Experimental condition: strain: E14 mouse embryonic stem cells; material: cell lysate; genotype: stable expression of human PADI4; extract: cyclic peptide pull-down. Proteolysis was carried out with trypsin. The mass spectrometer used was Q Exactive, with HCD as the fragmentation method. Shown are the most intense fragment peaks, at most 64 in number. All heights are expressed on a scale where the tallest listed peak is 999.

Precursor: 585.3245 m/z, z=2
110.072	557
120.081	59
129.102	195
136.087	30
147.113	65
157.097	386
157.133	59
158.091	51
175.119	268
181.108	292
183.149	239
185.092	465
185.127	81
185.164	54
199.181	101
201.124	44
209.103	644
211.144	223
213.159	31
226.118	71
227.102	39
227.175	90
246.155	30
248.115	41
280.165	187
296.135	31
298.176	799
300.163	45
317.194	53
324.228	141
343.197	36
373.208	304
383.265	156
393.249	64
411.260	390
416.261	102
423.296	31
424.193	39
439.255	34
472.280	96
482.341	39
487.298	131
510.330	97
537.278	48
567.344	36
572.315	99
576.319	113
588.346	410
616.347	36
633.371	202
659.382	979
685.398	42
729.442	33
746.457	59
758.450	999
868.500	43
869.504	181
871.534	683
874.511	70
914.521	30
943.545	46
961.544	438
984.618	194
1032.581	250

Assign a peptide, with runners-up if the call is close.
{"HASQLPTLFR": "near certain"}

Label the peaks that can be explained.
110.07 imm H, 120.08 imm F, 158.09 y1-NH3, 175.12 y1, 181.11 a2, 209.10 b2, 296.14 b3, 424.19 b4, 537.28 b5, 576.32 prec-H2O^2, 616.35 y5-NH3, 633.37 y5, 746.46 y6, 874.51 y7, 961.54 y8, 1032.58 y9
Probably co-isolated: SPILVATAVAAR (2+, m/z 584.86): 185.09 b2, 246.16 y2, 298.18 b3, 317.19 y3, 411.26 b4, 416.26 y4, 487.30 y5, 510.33 b5, 588.35 y6, 659.38 y7, 758.45 y8, 871.53 y9, 984.62 y10